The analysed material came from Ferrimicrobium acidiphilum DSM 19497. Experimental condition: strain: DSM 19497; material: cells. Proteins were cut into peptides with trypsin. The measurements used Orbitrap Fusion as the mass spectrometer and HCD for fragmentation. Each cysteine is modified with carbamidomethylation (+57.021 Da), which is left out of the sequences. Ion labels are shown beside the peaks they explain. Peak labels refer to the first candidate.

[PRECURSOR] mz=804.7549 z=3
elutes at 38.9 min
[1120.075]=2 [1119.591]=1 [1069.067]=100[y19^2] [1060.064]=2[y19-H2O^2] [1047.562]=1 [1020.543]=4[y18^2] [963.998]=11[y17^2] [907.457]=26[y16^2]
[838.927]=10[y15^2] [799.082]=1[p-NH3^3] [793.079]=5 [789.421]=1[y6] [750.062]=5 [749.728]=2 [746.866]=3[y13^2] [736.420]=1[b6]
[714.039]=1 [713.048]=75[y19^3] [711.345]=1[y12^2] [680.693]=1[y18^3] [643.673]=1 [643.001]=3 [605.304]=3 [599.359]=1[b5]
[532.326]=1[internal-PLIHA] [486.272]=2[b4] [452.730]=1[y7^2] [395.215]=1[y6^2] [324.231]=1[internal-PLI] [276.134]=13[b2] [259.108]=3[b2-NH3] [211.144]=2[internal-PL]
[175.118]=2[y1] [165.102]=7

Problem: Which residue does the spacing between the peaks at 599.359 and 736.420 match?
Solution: For a gap of 137.061, the match is histidine (H), with residue mass 137.059.

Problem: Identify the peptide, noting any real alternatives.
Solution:
* FQPLIHALATLSSEDRETLDR	confident